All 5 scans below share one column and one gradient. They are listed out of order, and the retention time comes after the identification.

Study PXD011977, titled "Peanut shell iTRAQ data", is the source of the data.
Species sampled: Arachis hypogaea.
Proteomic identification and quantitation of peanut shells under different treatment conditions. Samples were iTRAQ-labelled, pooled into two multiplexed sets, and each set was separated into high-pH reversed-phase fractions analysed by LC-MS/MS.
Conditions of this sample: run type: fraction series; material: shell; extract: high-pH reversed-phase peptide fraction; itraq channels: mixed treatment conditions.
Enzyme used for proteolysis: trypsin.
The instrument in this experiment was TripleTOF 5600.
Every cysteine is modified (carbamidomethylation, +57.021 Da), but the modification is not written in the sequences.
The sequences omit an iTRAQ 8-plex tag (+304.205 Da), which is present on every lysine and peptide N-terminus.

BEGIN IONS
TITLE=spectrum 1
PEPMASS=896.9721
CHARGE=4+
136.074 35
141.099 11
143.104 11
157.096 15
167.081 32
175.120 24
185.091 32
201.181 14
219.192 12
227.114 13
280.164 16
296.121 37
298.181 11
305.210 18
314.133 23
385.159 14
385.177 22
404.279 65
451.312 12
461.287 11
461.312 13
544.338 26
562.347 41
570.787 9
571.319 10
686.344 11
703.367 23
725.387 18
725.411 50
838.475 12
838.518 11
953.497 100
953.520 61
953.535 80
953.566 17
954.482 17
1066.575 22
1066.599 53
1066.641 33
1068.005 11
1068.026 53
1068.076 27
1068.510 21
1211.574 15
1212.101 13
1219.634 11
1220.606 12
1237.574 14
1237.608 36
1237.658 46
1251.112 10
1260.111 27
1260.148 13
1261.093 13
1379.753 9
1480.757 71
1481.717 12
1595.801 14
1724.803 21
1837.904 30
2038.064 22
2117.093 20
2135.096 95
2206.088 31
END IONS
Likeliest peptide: VGTYIDLPSEAPSIIEDSRPPPGWPSSGSIR
Reliability: 99%
Assignments:
Imm-Y: 136.074
int(PS-28): 157.096
int(PS-18): 167.081
y1: 175.120
int(PS): 185.091
int(PSE-18): 296.121
whole tag: 305.210
int(PSE): 314.133
b1: 404.279
b3-18: 544.338
b3: 562.347
y11^2: 570.787
y7-17: 686.344
y7: 703.367
b4: 725.411
b6: 953.520
b7: 1066.599
y20^2: 1068.026
y23^2: 1211.574
y12-18: 1219.634
y12-17: 1220.606
y12: 1237.608
y24-18^2: 1251.112
y24^2: 1260.148
b10: 1379.753
y14: 1480.757
y15: 1595.801
y16: 1724.803
y17: 1837.904
y19: 2038.064
y20-18: 2117.093
y20: 2135.096
y21: 2206.088
tR = 49.8 min

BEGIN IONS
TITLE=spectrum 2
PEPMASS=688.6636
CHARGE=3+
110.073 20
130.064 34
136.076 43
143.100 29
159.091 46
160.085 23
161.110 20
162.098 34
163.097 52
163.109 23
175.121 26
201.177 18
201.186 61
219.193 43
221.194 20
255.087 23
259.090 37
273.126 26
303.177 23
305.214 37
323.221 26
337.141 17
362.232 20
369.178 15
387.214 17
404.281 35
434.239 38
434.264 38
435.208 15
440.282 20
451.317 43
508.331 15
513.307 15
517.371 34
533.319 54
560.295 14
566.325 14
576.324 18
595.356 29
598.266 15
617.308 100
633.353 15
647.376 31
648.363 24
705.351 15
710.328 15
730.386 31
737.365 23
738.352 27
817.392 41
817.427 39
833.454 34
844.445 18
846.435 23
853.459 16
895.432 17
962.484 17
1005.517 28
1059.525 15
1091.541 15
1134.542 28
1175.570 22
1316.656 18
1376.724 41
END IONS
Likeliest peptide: EVNWGDELSLGEQQR
Reliability: 99%
Assignments:
Imm-W: 159.091
y1: 175.121
y2: 303.177
whole tag: 305.214
b1: 434.264
b2: 533.319
y5: 617.308
b3: 647.376
y6: 730.386
y7: 817.427
b4: 833.454
b6: 1005.517
y9: 1059.525
b7: 1134.542
b9-18: 1316.656
tR = 33.3 min

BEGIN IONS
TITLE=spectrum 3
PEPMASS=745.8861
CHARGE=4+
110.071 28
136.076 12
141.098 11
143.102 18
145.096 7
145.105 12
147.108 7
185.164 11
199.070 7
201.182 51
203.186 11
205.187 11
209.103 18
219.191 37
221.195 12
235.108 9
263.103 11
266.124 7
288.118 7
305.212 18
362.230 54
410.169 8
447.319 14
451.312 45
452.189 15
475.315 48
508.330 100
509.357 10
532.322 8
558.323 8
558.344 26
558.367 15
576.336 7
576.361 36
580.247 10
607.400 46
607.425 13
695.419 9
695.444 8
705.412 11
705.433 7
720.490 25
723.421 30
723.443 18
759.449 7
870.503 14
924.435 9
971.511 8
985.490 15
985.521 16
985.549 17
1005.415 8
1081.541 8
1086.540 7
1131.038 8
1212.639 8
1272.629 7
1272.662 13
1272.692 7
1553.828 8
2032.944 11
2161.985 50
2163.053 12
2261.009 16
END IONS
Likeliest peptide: GITFFDTADFYGAHANEVLVGK
Reliability: 99%
Assignments:
Imm-H: 110.071
Imm-Y: 136.076
int(AH): 209.103
int(GAH): 266.124
int(DTA): 288.118
whole tag: 305.212
b1: 362.230
int(FFD): 410.169
a2: 447.319
y1: 451.312
b2: 475.315
y2: 508.330
b3-18: 558.344
b3: 576.361
y3: 607.400
b4-18: 705.433
y4: 720.490
b4: 723.443
b5: 870.503
b14^2: 924.435
b6: 985.521
b18^2: 1131.038
b9: 1272.629
b16: 2032.944
b17: 2161.985
tR = 49.7 min

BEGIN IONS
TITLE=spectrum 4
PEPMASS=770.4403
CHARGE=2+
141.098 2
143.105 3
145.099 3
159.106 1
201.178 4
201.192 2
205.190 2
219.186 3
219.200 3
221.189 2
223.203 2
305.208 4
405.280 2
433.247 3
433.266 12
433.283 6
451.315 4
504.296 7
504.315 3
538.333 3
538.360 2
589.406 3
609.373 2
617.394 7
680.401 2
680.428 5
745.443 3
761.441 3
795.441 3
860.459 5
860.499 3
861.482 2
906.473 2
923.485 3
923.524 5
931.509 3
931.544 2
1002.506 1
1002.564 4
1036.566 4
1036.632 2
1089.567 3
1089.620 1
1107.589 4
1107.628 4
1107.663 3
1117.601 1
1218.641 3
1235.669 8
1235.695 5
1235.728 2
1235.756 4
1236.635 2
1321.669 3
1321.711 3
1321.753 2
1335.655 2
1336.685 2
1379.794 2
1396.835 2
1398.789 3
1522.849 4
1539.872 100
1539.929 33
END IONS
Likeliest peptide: QAIQDAASK
Reliability: 99%
Assignments:
a1: 405.280
b1: 433.266
y1: 451.315
b2: 504.315
y2: 538.360
a3: 589.406
b3: 617.394
y4: 680.428
b4: 745.443
parent-18^2: 761.441
y5: 795.441
y6-17: 906.473
y6: 923.524
b6: 931.509
b7: 1002.564
b8: 1089.567
y8-18: 1089.620
y8: 1107.628
tR = 7.5 min

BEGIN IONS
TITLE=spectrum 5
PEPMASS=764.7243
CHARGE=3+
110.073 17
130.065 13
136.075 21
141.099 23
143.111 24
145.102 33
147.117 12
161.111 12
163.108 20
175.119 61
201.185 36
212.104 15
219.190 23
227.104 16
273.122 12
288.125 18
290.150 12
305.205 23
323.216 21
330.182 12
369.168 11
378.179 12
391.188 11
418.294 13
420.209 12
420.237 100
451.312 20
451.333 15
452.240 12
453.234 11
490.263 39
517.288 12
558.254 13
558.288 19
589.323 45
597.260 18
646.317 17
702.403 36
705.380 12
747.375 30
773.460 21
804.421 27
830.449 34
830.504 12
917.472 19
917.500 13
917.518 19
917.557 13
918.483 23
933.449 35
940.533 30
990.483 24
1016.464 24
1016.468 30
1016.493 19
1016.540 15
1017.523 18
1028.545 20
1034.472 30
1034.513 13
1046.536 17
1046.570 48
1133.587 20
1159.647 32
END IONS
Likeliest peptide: DPETGETVLESGALVLSDR
Reliability: 99%
Assignments:
y1: 175.119
y2-17: 273.122
y2: 290.150
b1: 420.237
y4: 490.263
b2: 517.288
y5: 589.323
y6: 702.403
b4: 747.375
y7: 773.460
y9: 917.500
b6: 933.449
b7-18: 1016.493
y10-18: 1028.545
b7: 1034.513
y10: 1046.536
y11: 1159.647
tR = 42.0 min